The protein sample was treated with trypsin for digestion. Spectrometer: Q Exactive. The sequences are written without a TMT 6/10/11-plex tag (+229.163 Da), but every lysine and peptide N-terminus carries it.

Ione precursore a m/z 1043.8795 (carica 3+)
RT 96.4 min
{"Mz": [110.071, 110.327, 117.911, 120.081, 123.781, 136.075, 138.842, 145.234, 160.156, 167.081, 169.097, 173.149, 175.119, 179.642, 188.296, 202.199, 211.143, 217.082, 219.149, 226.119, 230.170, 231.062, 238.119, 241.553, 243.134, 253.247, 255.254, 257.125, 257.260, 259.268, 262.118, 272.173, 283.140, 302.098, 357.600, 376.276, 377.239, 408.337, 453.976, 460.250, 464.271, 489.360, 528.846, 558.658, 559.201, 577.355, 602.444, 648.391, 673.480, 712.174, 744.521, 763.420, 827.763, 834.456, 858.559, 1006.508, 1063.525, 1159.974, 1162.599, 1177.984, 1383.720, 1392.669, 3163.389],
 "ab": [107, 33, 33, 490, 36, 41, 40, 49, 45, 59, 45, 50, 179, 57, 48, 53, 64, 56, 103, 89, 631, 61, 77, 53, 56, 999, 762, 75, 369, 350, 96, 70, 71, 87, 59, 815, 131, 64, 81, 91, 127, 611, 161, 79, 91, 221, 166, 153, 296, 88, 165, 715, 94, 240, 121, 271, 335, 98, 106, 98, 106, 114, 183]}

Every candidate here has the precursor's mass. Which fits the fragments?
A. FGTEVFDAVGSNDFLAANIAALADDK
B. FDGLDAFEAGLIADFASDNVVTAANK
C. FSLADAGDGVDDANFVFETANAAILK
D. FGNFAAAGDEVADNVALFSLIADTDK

C
b and y ions matched: 3 for A, 2 for B, 15 for C and 2 for D.

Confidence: secure, 99%
Peak identities:
mz,ion
120.081,Imm-F
230.170,whole tag
231.062,int DD
257.125,int ANA
262.118,int NF
302.098,int DDA
376.276,y1
377.239,b1
464.271,b2
489.360,y2
577.355,b3
602.444,y3
648.391,b4
673.480,y4
744.521,y5
763.420,b5
834.456,b6
858.559,y6
1006.508,b8
1063.525,b9
1162.599,b10